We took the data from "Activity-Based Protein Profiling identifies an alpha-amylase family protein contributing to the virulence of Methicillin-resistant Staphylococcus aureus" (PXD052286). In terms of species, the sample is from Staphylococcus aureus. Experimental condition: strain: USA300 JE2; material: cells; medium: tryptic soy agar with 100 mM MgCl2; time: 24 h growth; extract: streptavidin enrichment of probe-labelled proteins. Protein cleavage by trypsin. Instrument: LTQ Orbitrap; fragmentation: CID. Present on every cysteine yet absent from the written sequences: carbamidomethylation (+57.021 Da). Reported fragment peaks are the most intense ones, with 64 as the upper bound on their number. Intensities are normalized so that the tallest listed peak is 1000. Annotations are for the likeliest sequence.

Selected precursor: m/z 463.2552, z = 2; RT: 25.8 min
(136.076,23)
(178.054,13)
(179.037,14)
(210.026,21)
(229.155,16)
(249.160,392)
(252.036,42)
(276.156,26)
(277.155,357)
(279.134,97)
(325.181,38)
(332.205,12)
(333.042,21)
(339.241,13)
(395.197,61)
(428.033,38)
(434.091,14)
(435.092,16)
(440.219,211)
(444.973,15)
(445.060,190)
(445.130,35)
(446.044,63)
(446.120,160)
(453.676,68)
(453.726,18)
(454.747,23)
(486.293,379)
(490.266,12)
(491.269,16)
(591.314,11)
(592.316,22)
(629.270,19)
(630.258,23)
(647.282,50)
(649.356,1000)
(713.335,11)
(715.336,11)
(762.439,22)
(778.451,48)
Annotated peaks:
ion	m/z
y2 +KE	276.156
y4 +PI	486.293
y5 +Y	649.356
y5++	325.181
y6 +L	762.439
b2 +YL	277.155
b3 +Y	440.219
b6 +PIK	778.451
a2	249.160
precursor-NH3++	454.747
internal-PIK	339.241
imm Y	136.076
Putative peptide: YLYPIKE (99%)
Elemental formula: C46H68N8O12 | Precursor mass error: +0.2 ppm | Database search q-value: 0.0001 | From protein: Signal transduction protein TRAP (traP, Q7A2Q4) | Protein's organism: Staphylococcus aureus